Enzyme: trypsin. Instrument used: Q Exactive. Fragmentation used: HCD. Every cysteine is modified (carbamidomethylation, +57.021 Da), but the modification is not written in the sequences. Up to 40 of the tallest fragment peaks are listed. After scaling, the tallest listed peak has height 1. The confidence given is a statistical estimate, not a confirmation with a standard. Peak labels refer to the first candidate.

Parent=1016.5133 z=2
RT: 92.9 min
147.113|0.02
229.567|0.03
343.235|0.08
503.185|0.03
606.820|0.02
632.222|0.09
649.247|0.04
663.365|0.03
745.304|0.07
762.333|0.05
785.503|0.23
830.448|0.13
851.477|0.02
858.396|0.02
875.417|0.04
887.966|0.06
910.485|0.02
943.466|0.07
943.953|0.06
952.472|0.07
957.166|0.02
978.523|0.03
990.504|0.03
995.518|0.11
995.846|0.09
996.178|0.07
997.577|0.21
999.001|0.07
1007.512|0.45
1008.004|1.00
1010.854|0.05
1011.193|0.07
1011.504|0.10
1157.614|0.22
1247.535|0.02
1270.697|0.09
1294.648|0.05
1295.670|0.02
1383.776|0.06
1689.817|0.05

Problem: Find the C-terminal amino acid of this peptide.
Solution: K, that is, lysine.

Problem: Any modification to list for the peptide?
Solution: No, nothing to report.

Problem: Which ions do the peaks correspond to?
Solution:
mz,ion
147.113,y1 +K
343.235,y3 +PV
785.503,y7
997.577,y9 +PD
1157.614,y10 +C
1270.697,y11 +L
1383.776,y12 +L
830.448,y14(2+) +FE
887.966,y15(2+) +D
952.472,y16(2+) +E
649.247,b5
762.333,b6 +L
875.417,b7 +L
1247.535,b10 +CPD
1689.817,b14
943.466,b16(2+) +PV
503.185,b4-NH3
632.222,b5-NH3
745.304,b6-NH3
858.396,b7-NH3
1007.512,precursor-H2O(2+)
1008.004,precursor-NH3(2+)

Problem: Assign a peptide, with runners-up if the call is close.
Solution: QEDFELLCPDGTRKPVK
Reliability: 99%
Other candidates: none in contention

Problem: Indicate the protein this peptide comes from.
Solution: Serotransferrin (Tf, Q921I1), residues 576 to 592 (other genes whose proteins hold it: 1).

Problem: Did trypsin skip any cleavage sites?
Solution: Cleavage was missed after R13, for a total of 1.

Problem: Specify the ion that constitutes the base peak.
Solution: The ion precursor-NH3(2+) accounts for m/z 1008.004: the whole peptide after loss of ammonia.

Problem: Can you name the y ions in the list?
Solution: y1, y3, y7, y9, y10, y11, y12, y14, y15 and y16.